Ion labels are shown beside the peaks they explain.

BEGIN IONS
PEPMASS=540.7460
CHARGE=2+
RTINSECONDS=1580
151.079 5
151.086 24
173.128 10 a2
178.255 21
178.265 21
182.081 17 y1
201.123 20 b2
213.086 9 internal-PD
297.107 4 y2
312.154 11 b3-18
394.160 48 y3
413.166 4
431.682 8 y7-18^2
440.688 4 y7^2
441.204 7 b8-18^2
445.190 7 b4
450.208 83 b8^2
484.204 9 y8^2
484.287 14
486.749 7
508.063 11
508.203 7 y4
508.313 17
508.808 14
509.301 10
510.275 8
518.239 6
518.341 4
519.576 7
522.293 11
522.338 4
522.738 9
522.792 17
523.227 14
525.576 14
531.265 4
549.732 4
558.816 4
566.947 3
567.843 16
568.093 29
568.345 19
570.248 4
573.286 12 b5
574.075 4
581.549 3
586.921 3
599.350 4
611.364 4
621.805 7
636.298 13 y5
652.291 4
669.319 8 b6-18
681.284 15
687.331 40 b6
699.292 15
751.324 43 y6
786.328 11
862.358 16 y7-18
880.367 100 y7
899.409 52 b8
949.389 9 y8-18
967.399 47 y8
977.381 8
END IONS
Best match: ISEDKNPDY (0.99)
Modified residues: none | Molecular formula: C46H69N11O19 | Calculated monoisotopic mass: 1079.4771 Da | Precursor mass error: +0.3 ppm | Share of listed intensity explained: 59% | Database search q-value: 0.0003 | Protein: Junction plakoglobin (JUP, P14923) | Residues: 652-660 | Protein's organism: Homo sapiens

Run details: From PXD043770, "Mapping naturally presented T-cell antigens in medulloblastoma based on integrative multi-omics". Species: Homo sapiens. Measurement was carried out with no protease digestion. Spectra from Orbitrap Fusion Lumos, fragmentation method CID.